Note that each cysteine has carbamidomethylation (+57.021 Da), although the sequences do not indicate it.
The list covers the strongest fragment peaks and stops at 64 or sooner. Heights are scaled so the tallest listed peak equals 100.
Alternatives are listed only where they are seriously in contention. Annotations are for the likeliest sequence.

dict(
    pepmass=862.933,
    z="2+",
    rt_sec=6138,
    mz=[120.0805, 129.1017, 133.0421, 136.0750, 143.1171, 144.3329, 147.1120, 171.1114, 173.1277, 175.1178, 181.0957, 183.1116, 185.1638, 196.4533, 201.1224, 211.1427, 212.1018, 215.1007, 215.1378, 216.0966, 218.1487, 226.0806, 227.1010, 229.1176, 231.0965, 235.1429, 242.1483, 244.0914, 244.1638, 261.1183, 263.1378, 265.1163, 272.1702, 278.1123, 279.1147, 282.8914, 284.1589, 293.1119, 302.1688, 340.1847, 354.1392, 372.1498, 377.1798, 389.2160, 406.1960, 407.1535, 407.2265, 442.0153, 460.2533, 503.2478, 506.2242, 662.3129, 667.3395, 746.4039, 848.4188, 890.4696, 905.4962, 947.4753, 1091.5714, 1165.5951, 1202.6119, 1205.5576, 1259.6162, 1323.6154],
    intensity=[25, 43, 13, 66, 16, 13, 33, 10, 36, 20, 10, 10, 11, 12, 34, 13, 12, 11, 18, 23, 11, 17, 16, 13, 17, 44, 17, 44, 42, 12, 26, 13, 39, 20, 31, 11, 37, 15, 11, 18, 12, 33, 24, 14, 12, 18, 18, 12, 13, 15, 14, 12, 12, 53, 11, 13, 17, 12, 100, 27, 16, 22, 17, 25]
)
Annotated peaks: y1 +K = 147.1120; y2 +P = 244.1638; y3 +Y = 407.2265; y6 +PLE = 746.4039; y9 +PTF = 1091.5714; b2 +VY = 263.1378; b3 +N = 377.1798; b4 +E = 506.2242; y1-H2O = 129.1017; y3-H2O = 389.2160; y10-NH3 = 1202.6119; a2 = 235.1429; PLE internal = 340.1847; NEQ-H2O internal = 354.1392; NEQ internal = 372.1498; LEY internal = 406.1960; YNE internal = 407.1535; PLEY internal = 503.2478; immonium F = 120.0805; immonium Y = 136.0750
Peptide: VYNEQPTFPLEYPK
Confidence: 99%
PTMs: none
Calculated monoisotopic mass: 1723.8457 Da
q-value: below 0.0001
Taxon: Sparus aurata
Precursor neutral mass: 1723.851 Da
Residues the ladder does not order: V1-Y2, P6-F8, P9-E11

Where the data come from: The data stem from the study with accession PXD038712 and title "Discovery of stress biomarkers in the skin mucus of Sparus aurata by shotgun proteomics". Source species: Sparus aurata. The sample: material: skin mucus; treatment: hypoxia. The peptides come from proteins digested with trypsin. Which instrument? Q Exactive.